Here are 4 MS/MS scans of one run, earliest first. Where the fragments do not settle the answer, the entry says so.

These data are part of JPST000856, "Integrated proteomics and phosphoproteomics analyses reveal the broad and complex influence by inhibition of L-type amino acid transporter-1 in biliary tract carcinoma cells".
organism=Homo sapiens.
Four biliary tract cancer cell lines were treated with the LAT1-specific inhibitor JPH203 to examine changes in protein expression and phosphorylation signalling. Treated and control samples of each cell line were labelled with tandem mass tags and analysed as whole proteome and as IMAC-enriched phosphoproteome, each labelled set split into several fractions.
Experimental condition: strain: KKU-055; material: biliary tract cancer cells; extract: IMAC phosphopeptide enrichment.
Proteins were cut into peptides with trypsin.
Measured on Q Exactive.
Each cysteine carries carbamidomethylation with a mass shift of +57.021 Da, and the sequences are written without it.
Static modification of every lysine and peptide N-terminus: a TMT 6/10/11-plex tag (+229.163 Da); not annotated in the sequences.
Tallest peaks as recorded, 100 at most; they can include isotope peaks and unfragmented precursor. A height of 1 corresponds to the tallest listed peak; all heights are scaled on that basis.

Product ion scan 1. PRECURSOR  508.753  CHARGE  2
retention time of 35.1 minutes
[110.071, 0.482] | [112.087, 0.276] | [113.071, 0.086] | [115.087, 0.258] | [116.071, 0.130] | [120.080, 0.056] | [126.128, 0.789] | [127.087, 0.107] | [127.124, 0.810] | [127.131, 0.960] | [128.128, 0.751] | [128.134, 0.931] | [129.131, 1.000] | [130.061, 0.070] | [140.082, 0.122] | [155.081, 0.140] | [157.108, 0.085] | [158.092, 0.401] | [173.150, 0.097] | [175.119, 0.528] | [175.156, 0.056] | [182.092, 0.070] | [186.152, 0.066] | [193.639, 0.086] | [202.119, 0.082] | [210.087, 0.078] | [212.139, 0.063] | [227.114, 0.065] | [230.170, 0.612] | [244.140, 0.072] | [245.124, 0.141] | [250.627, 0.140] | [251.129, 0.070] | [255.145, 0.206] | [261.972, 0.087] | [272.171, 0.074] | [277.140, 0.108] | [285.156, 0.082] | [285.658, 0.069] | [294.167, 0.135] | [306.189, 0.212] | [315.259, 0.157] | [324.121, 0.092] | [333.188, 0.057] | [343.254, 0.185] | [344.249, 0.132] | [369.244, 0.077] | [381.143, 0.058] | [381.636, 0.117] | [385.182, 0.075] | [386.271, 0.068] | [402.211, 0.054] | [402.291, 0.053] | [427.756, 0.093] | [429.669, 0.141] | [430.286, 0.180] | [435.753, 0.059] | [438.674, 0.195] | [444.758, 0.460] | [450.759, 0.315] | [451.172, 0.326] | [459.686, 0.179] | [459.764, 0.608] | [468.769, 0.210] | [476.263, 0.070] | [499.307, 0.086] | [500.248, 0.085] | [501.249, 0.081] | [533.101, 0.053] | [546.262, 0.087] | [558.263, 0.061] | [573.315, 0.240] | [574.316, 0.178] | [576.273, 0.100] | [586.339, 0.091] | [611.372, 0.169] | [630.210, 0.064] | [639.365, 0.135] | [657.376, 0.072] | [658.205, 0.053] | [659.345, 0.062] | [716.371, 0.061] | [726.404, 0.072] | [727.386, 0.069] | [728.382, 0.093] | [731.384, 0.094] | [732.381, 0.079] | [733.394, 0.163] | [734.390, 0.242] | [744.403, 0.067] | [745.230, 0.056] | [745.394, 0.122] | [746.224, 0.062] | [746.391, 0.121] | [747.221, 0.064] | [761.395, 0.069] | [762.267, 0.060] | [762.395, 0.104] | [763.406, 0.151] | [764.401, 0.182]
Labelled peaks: 175.119 = y1 +R, 333.188 = y3 +AS, 343.254 = b1 +L, 430.286 = b2 +S, 157.108 = y1-H2O, 158.092 = y1-NH3, 244.140 = y2-H2O, 245.124 = y2-NH3, 402.211 = y4-H3PO4, 576.273 = y6-H3PO4, 499.307 = b3-H2O, 586.339 = b4-H3PO4, 657.376 = b5-H3PO4, 744.403 = b6-H3PO4, 315.259 = a1, 402.291 = a2, 459.764 = precursor-H3PO4²⁺, 112.087 = imm(R-NH3), 230.170 = tag ion, 126.128 = reporter, 127.124 = reporter, 127.131 = reporter, 128.128 = reporter, 128.134 = reporter, 129.131 = reporter
Suggested sequence: LSSS(+79.97)ASR
Confidence: 60%
Could also be: LSS(+79.97)SASR - 20%; LS(+79.97)SSASR - 5%
The site of the modification is ambiguous.
Species: Homo sapiens

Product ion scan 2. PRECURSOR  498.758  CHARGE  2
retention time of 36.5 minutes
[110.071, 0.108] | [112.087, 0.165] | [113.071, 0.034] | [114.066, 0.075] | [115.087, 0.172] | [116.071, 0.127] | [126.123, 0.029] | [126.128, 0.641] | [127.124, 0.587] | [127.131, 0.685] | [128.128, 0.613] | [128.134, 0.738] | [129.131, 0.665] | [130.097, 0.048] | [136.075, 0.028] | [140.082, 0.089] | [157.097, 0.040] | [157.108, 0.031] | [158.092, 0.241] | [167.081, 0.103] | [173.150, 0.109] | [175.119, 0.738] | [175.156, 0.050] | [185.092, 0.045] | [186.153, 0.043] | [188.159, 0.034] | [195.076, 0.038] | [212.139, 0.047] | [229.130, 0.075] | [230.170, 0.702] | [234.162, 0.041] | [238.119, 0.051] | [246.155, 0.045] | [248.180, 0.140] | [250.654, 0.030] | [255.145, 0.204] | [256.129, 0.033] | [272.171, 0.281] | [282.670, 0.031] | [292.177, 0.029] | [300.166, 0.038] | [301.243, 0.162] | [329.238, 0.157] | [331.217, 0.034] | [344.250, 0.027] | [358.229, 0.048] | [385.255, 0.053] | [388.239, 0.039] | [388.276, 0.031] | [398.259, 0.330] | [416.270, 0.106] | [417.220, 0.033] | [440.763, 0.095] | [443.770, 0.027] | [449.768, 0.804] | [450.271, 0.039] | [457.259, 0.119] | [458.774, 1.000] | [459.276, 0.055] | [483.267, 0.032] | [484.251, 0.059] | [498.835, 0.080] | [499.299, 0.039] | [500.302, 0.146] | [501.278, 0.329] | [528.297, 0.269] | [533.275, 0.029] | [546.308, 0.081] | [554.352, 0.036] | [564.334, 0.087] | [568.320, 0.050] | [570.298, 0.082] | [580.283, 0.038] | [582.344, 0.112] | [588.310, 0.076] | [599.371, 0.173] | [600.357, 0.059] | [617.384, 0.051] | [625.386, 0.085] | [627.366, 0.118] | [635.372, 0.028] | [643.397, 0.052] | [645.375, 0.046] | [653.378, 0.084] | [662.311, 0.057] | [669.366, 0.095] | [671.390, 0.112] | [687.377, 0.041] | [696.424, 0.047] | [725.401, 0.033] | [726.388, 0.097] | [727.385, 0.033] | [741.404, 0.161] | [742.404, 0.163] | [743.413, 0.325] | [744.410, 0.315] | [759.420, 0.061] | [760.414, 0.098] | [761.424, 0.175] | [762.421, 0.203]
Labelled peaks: 175.119 = y1 +R, 246.155 = y2 +A, 501.278 = y5 +PSA, 329.238 = b1 +V, 157.108 = y1-H2O, 158.092 = y1-NH3, 229.130 = y2-NH3, 300.166 = y3-NH3, 483.267 = y5-H2O, 484.251 = y5-NH3, 570.298 = y6-H3PO4, 398.259 = b2-H3PO4, 582.344 = b4-H3PO4, 662.311 = b4-H2O, 653.378 = b5-H3PO4, 301.243 = a1, 449.768 = precursor-H3PO4²⁺, 238.119 = int(PSA-H2O), 256.129 = int(PSA), 112.087 = imm(R-NH3), 230.170 = tag ion, 126.123 = reporter, 126.128 = reporter, 127.124 = reporter, 127.131 = reporter, 128.128 = reporter, 128.134 = reporter, 129.131 = reporter, 450.271 = precursor-H3PO4²⁺ M+1
Suggested sequence: VS(+79.97)PSAAR
Confidence: 85%
Could also be: none close
Modified residues: phosphorylation on S2
Bond coverage: 4 of 6
Species: Homo sapiens
Stretches of unproven order: P3-A5

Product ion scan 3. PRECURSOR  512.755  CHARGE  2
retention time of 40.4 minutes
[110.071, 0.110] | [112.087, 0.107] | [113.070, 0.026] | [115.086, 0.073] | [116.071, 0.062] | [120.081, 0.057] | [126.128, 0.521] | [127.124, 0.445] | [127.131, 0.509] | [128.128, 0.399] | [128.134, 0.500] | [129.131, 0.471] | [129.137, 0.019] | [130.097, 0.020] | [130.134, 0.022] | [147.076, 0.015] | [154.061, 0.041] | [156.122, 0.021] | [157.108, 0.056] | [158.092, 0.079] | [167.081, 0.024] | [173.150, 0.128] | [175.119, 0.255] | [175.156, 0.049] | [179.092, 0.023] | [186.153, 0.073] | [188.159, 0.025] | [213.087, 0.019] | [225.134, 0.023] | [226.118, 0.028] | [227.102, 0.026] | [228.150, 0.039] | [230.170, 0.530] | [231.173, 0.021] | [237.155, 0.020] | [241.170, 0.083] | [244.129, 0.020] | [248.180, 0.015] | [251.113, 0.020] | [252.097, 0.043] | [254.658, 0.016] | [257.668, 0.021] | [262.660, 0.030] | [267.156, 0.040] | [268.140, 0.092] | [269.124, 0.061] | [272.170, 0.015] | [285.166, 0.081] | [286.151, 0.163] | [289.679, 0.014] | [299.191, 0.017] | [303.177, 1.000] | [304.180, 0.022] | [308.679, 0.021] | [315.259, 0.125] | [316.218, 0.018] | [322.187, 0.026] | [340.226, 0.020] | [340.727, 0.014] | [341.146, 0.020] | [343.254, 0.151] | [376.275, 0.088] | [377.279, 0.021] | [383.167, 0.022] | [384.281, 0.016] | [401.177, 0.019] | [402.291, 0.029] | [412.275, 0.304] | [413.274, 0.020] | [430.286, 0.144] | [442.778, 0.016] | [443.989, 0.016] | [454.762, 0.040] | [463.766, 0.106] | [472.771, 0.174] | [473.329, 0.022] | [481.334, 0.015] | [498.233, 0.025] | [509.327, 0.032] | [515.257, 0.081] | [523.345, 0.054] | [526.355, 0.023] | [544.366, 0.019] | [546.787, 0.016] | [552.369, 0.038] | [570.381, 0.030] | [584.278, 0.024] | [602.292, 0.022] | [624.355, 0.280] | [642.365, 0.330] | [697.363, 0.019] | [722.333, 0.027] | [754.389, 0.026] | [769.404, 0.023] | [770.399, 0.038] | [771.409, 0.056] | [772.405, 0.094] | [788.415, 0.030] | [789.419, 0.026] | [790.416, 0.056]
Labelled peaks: 175.119 = y1 +R, 272.170 = y2 +P, 515.257 = y5 +GEG, 343.254 = b1 +L, 157.108 = y1-H2O, 158.092 = y1-NH3, 498.233 = y5-NH3, 584.278 = y6-H3PO4, 412.275 = b2-H3PO4, 315.259 = a1, 463.766 = precursor-H3PO4²⁺, 112.087 = imm(R-NH3), 230.170 = tag ion, 126.128 = reporter, 127.124 = reporter, 127.131 = reporter, 128.128 = reporter, 128.134 = reporter, 129.131 = reporter, 129.137 = reporter, 130.134 = reporter, 231.173 = tag ion M+1
Suggested sequence: LS(+79.97)GEGPR
Confidence: 55%
Could also be: none close

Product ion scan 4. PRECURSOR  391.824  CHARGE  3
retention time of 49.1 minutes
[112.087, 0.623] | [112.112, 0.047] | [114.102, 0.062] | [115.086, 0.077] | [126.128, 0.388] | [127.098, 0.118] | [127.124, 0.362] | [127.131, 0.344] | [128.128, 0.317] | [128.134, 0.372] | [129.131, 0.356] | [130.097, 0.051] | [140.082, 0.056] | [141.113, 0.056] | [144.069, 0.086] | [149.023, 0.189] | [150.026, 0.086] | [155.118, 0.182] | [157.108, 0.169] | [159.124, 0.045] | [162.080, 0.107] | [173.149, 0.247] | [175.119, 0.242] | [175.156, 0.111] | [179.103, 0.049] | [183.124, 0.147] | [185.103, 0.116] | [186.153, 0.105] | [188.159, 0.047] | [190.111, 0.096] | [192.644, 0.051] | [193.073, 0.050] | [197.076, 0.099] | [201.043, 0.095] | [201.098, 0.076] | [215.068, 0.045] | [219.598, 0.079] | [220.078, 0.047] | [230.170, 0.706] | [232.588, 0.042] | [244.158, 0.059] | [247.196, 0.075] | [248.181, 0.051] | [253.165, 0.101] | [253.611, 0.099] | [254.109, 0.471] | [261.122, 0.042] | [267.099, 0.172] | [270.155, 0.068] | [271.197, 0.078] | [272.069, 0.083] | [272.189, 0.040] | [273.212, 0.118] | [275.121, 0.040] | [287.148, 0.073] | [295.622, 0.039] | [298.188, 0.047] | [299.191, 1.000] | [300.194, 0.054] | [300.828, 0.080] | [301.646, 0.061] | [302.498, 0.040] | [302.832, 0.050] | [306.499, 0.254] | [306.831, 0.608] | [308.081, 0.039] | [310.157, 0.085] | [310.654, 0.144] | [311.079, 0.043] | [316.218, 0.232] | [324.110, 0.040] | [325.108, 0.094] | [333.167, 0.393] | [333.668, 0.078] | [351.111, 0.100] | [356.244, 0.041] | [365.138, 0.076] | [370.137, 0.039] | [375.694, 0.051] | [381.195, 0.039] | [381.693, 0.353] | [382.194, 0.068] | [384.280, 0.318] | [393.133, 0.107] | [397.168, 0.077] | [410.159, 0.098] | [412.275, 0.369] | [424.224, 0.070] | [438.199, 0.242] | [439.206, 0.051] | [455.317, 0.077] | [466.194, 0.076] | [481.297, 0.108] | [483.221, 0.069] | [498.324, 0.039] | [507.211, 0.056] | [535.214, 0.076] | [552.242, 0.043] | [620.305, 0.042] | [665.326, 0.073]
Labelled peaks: no assignments
Suggested sequence: no reliable match